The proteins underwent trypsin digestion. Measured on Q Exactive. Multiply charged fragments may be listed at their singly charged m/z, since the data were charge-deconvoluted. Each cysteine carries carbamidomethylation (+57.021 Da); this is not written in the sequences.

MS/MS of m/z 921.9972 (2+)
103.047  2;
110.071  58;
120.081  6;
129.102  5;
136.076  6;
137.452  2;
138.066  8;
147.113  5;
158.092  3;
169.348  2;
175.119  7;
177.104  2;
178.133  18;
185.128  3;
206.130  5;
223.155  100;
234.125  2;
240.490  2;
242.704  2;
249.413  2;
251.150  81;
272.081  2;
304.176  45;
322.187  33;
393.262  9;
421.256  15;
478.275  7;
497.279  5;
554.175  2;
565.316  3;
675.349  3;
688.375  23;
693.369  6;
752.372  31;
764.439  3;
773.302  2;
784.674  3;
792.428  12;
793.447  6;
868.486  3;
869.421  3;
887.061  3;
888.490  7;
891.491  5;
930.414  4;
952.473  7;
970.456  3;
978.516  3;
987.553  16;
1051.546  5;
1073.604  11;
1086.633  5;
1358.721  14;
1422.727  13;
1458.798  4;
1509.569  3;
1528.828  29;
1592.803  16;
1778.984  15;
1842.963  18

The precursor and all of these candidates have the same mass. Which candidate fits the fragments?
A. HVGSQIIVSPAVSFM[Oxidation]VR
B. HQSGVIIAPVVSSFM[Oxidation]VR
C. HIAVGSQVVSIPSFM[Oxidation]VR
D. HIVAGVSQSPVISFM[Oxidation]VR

Candidate C. For the b and y ions, the match counts are 1 for A, 1 for B, 13 for C and 7 for D.

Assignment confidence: high
Annotation:
175.119  y1
752.372  y6
952.473  y8
1051.546  y9
1422.727  y13
251.150  b2
322.187  b3
421.256  b4
478.275  b5
565.316  b6
693.369  b7
792.428  b8
891.491  b9
978.516  b10
158.092  y1-NH3
688.375  y6-CH4SO
888.490  y8-CH4SO
987.553  y9-CH4SO
304.176  b3-H2O
675.349  b7-H2O
1073.604  b11-H2O
223.155  a2
393.262  a4
764.439  a8
185.128  int IA
110.071  immonium H
120.081  immonium F